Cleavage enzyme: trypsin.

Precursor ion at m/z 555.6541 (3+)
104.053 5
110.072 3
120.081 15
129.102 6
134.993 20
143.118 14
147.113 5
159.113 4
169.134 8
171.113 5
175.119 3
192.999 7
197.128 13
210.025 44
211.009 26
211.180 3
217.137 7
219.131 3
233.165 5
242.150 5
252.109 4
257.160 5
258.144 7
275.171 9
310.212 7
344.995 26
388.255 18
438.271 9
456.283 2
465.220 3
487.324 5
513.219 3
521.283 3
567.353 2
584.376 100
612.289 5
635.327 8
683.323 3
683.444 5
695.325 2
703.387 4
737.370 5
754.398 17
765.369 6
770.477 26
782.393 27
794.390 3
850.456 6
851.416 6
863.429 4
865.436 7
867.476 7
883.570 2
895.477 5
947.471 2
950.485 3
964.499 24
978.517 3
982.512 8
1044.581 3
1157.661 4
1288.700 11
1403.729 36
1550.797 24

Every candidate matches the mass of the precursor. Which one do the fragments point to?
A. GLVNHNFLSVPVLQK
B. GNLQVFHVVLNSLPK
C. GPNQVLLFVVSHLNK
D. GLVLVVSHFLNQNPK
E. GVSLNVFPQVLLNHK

It's A: GLVNHNFLSVPVLQK. Matched b and y ions by option: 13 for A, 3 for B, 1 for C, 2 for D and 1 for E.

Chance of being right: 99%
Labelled peaks: 584.376 = y5; 782.393 = b7; 770.477 = y7; 964.499 = b9-H2O; 388.255 = y3; 754.398 = a7; 120.081 = F immonium; 143.118 = a2; 197.128 = int. VP; 438.271 = int. PVLQ; 275.171 = y2; 635.327 = b6; 169.134 = int. VP-CO; 982.512 = b9; 258.144 = y2-NH3; 310.212 = int. PVL; 765.369 = b7-NH3; 129.102 = y1-H2O; 487.324 = y4; 242.150 = int. LQ; 895.477 = b8; 683.444 = y6; 171.113 = b2; 147.113 = y1; 257.160 = y2-H2O; 252.109 = int. NH; 465.220 = int. VNHN; 521.283 = b5; 110.072 = H immonium; 513.219 = int. NHNF; 567.353 = y5-NH3